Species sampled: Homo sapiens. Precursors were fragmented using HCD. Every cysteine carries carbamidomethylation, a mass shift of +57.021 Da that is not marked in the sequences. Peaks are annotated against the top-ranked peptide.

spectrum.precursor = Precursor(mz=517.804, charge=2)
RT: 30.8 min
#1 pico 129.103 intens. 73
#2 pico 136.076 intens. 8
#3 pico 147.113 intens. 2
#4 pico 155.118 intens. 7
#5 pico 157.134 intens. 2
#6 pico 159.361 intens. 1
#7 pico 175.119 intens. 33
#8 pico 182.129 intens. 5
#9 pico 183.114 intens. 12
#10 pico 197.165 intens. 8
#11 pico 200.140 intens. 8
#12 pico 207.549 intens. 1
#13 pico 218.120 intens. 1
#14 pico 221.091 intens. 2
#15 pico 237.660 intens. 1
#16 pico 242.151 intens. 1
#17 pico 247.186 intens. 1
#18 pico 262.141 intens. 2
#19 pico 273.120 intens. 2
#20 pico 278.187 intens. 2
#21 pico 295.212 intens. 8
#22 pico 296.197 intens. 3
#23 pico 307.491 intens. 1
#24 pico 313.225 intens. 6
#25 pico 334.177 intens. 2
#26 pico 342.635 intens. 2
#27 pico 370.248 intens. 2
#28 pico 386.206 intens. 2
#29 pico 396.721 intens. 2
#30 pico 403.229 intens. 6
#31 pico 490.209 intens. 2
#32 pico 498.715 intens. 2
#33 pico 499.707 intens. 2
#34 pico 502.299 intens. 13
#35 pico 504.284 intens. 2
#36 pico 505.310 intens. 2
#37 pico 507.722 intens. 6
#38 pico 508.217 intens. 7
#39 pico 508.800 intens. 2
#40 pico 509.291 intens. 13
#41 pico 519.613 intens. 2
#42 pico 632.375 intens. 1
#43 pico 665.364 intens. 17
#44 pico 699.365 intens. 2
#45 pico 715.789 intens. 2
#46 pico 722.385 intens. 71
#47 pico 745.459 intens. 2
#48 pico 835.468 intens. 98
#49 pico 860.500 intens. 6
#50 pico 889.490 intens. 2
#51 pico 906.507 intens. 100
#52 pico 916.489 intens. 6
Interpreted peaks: [(175.119, "y1 +R"), (403.229, "y3 +LD"), (502.299, "y4 +V"), (665.364, "y5 +Y"), (722.385, "y6 +G"), (835.468, "y7 +L"), (906.507, "y8 +A"), (200.140, "b2 +KA"), (313.225, "b3 +L"), (370.248, "b4 +G"), (632.375, "b6 +YV"), (745.459, "b7 +L"), (273.120, "y2-NH3"), (386.206, "y3-NH3"), (182.129, "b2-H2O"), (183.114, "b2-NH3"), (295.212, "b3-H2O"), (296.197, "b3-NH3"), (508.800, "parent-H2O²⁺"), (509.291, "parent-NH3²⁺"), (221.091, "int(GY)"), (242.151, "int(ALG)"), (334.177, "int(LGY)"), (136.076, "Imm-Y")]
Sequence: KALGYVLDR
P(correct): 99%
Modifications: none; Share of listed intensity explained: 74%; Bond coverage: 8 of 8; Source protein: Inositol polyphosphate-5-phosphatase A (INPP5A, Q14642); Residues: 208-216; Taxon: Homo sapiens; Stretches of unproven order: none